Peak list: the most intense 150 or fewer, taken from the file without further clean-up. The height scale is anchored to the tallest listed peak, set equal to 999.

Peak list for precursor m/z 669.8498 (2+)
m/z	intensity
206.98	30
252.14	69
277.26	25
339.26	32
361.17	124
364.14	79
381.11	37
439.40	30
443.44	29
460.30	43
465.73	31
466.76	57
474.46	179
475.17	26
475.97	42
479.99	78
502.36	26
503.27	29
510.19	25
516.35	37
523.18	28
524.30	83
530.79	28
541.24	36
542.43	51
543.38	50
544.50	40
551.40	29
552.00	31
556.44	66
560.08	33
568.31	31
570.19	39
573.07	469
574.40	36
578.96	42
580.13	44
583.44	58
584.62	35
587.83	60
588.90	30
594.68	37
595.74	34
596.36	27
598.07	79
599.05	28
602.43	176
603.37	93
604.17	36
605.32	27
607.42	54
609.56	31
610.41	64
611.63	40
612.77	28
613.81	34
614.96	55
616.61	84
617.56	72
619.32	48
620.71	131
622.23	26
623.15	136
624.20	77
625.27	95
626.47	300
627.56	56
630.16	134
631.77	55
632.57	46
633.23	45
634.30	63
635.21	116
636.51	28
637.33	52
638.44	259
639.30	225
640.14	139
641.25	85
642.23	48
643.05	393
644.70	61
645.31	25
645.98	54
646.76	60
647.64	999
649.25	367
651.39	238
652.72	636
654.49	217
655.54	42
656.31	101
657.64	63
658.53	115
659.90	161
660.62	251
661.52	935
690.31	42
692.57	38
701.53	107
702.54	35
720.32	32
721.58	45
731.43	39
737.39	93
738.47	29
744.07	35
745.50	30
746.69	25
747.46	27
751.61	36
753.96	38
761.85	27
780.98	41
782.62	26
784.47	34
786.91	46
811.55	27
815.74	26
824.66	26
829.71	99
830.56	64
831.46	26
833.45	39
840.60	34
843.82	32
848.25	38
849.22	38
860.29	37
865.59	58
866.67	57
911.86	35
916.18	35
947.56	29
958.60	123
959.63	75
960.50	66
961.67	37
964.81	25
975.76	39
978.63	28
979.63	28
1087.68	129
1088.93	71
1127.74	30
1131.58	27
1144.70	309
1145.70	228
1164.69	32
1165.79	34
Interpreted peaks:
361.17  y2 +WR
474.46  y3 +I
602.43  y4 +K
701.53  y5 +V
829.71  y6 +Q
958.60  y7 +E
1087.68  y8 +E
1144.70  y9 +G
573.07  y9^2+
252.14  b2 +H[+57.0215]G
510.19  b4 +EE
638.44  b5 +Q
737.39  b6 +V
865.59  b7 +K
978.63  b8 +I
1164.69  b9 +W
603.37  y4 isotope
702.54  y5 isotope
738.47  b6 isotope
830.56  y6 isotope
959.63  y7 isotope
1145.70  y9 isotope
Peptide matches:
- H[+57.0215]GEEQVKIWR - low, 60%
- [+57.0215]-HGEEQVKIWR - very low, 30%
Same sequence; the site is what is uncertain.
Protein: Phosphoglycerate mutase 2 (Pgam2, O70250)
Protein positions: 107-116
Measured neutral mass: 1337.685 Da

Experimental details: Sample: Mus musculus. Conditions of this sample: strain: C57BL/6J; material: soleus muscle; treatment: hypergravity. Proteins were subjected to digestion with trypsin. The instrument was LTQ Orbitrap Elite. Low-resolution MS/MS; allow 0.5 m/z on fragment masses.